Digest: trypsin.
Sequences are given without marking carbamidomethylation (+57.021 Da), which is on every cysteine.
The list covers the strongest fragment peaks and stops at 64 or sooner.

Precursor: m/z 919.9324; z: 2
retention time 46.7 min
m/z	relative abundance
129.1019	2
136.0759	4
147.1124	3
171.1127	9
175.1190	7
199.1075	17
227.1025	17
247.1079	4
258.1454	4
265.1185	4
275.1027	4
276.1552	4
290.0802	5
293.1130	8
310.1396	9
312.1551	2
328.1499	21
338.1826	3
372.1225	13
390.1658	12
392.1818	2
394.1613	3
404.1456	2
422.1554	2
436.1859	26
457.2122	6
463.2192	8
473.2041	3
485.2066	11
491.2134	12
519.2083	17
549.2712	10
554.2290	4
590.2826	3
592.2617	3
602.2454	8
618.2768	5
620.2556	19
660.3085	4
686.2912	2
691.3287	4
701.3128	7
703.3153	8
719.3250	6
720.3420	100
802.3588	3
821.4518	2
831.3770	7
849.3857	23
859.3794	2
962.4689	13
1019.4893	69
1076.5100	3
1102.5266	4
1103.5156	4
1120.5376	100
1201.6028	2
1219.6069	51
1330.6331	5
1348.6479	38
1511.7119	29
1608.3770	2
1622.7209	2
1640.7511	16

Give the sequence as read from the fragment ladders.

Taking the precursor at m/z 919.9324 with its charge of 2+, we get a neutral mass of 1837.850 Da.

y series, C-terminal residue first, counted from water plus a proton (19.018):
y1 175.1190: +156.1012 = R
y2 338.1826: +163.0636 = Y
y ion 720.3420: +382.1594 = an open gap
y ion 849.3857: +129.0437 = E
y ion 962.4689: +113.0832 = L/I
y ion 1019.4893: +57.0204 = G
y ion 1120.5376: +101.0483 = T
y ion 1219.6069: +99.0693 = V
y ion 1348.6479: +129.0410 = E
y ion 1511.7119: +163.0640 = Y
y ion 1640.7511: +129.0392 = E
MH+ exceeds the last y ion by 198.11, corresponding to a gap that may be P + T (this step gives no order)

b ladder from the N-terminus, baseline proton = 1.007:
b2 199.1075: +198.1002 = a gap that may be P + T (this step gives no order)
b3 328.1499: +129.0424 = E
b4 491.2134: +163.0635 = Y
b5 620.2556: +129.0422 = E
b6 719.3250: +99.0694 = V

From these steps alone: [198.1002 Da]EYEVTGLE[382.1594 Da]YR. L is written for L/I.

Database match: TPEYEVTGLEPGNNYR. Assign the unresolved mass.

198.1002 Da is TP, whose residues add up to 198.100.
382.1594 Da is PGNN, whose residues add up to 382.160.
Whole peptide: calculated 1837.848 Da, measured 1837.850.

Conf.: near certain, 99%
Peak annotations: 136.0759: imm(Y), 171.1127: a2, 175.1190: y1, 199.1075: b2, 227.1025: int. PE, 258.1454: int. VTG, 265.1185: int. EY-CO, 275.1027: int. EY-H2O, 293.1130: int. EY, 310.1396: b3-H2O, 328.1499: b3, 338.1826: y2, 390.1658: int. PEY, 392.1818: int. YEV, 404.1456: int. EYE-H2O, 422.1554: int. EYE, 463.2192: a4, 473.2041: b4-H2O, 491.2134: b4, 519.2083: int. PEYE, 592.2617: a5, 602.2454: b5-H2O, 618.2768: int. PEYEV, 620.2556: b5, 691.3287: a6, 701.3128: b6-H2O, 703.3153: y6-NH3, 719.3250: b6, 720.3420: y6, 802.3588: b7-H2O, 831.3770: y7-H2O, 849.3857: y7, 859.3794: b8-H2O, 962.4689: y8, 1019.4893: y9, 1102.5266: y10-H2O, 1103.5156: y10-NH3, 1120.5376: y10, 1201.6028: y11-H2O, 1219.6069: y11, 1330.6331: y12-H2O, 1348.6479: y12, 1511.7119: y13, 1640.7511: y14